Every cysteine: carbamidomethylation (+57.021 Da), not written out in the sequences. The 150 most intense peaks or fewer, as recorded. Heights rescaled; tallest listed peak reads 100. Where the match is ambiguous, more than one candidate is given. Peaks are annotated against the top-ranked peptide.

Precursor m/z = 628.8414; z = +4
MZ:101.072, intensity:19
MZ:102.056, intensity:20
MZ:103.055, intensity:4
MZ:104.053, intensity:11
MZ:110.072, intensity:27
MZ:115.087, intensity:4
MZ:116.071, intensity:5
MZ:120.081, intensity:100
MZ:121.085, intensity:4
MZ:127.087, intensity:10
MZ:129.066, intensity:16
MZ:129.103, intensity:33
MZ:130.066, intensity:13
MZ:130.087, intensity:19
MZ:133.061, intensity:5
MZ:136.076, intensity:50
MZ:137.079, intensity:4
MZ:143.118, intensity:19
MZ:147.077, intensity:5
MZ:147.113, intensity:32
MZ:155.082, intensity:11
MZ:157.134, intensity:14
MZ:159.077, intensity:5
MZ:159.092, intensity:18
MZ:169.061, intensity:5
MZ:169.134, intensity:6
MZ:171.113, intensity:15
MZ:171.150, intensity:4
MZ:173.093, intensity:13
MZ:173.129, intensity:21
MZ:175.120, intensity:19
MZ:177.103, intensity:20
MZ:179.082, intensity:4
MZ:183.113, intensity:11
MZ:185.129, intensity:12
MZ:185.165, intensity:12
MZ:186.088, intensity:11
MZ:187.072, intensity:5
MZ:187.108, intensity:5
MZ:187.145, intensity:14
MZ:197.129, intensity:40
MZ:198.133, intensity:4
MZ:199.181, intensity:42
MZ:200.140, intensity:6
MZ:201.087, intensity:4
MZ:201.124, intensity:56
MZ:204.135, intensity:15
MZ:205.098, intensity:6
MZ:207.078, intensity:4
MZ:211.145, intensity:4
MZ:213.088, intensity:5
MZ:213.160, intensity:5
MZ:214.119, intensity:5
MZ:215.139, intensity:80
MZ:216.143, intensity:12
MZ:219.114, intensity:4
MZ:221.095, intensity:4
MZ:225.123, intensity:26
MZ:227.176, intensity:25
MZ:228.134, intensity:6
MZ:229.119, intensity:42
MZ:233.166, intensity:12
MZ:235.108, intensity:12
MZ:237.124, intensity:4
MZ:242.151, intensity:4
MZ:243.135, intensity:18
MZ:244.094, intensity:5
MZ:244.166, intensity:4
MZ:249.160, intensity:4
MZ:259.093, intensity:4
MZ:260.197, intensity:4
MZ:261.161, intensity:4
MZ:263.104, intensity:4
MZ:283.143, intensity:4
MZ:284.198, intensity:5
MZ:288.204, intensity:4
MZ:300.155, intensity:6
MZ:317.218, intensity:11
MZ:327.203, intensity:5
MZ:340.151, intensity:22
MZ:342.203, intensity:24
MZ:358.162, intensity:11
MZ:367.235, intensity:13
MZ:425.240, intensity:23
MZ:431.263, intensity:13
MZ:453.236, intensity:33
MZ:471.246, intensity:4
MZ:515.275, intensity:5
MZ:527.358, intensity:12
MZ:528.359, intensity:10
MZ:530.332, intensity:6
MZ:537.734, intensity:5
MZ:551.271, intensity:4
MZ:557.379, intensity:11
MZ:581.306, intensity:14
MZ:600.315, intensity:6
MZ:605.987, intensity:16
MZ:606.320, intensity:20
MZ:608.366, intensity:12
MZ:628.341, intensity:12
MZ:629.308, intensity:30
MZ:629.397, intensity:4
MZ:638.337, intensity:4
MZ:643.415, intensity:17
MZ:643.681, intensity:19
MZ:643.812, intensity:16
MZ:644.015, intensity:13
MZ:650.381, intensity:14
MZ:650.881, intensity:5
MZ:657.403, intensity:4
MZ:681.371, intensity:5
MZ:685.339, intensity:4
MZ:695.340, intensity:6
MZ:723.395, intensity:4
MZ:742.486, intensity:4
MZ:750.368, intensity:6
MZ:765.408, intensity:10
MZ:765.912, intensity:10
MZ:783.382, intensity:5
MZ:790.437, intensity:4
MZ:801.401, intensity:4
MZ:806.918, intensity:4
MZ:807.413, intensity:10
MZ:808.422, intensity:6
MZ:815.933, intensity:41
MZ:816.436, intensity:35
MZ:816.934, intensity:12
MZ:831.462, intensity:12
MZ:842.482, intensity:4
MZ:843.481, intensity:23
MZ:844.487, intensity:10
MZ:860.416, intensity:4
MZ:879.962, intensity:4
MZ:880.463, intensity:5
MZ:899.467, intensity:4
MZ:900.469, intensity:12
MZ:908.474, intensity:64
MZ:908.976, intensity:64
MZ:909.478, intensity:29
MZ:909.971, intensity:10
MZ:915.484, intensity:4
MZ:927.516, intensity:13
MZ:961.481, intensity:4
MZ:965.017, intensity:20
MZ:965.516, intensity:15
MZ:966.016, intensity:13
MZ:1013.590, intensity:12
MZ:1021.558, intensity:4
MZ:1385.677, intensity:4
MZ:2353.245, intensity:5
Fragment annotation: a2 = 215.139 | y16²⁺ M+1 = 908.976 | y16²⁺ = 908.474 | Y immonium = 136.076 | y14²⁺ = 815.933 | y14²⁺ M+1 = 816.436 | y1-H2O = 129.103 | b4-H2O = 453.236 | y1 = 147.113 | y16²⁺ M+2 = 909.478 | H immonium = 110.072 | b2-H2O = 225.123 | internal-IDL = 342.203 | b3-H2O = 340.151 | a1 = 102.056 | y17²⁺ = 965.017 | y16³⁺ M+1 = 606.320 | Q immonium = 101.072 | y1-NH3 = 130.087 | y17³⁺ = 643.681 | b2 = 243.135 | y6 = 643.415 | y16³⁺ = 605.987 | y17²⁺ M+1 = 965.516 | y2 = 204.135 | y11²⁺ = 650.381 | y17³⁺ M+1 = 644.015 | y4 = 431.263 | y17²⁺ M+2 = 966.016 | y14²⁺ M+2 = 816.934 | a2 M+1 = 216.143 | b3 = 358.162 | y3 = 317.218 | y13²⁺ M+1 = 765.912 | y14-NH3²⁺ = 807.413 | y13²⁺ = 765.408 | y5 = 530.332 | y11²⁺ M+1 = 650.881 | y2-NH3 = 187.108 | y15²⁺ M+1 = 880.463 | internal-LLG = 284.198 | internal-LVN = 327.203 | y18³⁺ = 681.371 | y15²⁺ = 879.962 | y18²⁺ = 1021.558 | b4 = 471.246 | Y immonium M+1 = 137.079 | y7 = 742.486 | y16-H2O²⁺ = 899.467
Interpretation: EIDLLLGQTDDTRYHVLVNLGK
Posterior probability: 99%
Molecular formula: C111H182N30O36
Theoretical neutral mass: 2511.3333 Da
Error: +1.3 ppm
Matched intensity: 46%
Bonds covered: 16 of 21
Organism: Homo sapiens
Order taken from the database: E1-I2, T12-H15

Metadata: The sample analysed here came from Homo sapiens. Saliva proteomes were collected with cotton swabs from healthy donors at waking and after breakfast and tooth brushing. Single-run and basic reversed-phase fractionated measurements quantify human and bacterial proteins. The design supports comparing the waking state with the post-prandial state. The digest was prepared with trypsin. Fragmentation = HCD.